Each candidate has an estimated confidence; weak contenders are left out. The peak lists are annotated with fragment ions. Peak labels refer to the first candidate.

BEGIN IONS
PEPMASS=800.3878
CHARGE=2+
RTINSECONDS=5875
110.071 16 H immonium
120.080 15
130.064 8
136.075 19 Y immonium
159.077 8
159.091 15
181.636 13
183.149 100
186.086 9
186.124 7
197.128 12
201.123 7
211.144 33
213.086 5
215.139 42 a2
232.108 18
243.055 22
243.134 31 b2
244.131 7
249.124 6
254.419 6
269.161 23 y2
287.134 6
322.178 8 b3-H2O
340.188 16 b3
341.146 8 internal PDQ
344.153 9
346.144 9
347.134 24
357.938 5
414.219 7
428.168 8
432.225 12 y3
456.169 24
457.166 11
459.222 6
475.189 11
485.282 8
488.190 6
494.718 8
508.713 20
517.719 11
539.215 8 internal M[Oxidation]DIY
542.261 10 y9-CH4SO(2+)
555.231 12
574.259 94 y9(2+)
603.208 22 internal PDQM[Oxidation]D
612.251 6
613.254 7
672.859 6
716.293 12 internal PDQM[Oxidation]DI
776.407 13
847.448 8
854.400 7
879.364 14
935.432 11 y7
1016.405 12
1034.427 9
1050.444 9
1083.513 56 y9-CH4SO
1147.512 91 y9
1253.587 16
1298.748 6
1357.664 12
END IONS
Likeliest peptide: EIPIPDQM[Oxidation]DIYHL
Probability correct: 0.99
Other contenders: none
Modified residues: oxidation on M8 | Molecular formula: C72H110N16O23S | Monoisotopic mass: 1598.7650 Da | Bond coverage: 6 of 12 | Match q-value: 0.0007 | Protein: ABC transporter F family member 1 (ABCF1, Q9FJH6) | Protein positions: 118-130 | Taxon: Arabidopsis thaliana | Neutral mass: 1598.761 Da | Order not fixed by the main ion series: E1-I2, P5-D6, Q7-I10, H12-L13

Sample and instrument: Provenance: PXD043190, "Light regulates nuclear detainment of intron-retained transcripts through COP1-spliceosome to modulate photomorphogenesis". The origin of the sample is Arabidopsis thaliana. Sample details: genotype: DCS2 overexpression (YFP tag); treatment: immunoprecipitation bait DCS2 (YFP tag). Proteins were subjected to digestion with trypsin. How were the spectra acquired? On Orbitrap Fusion, using HCD.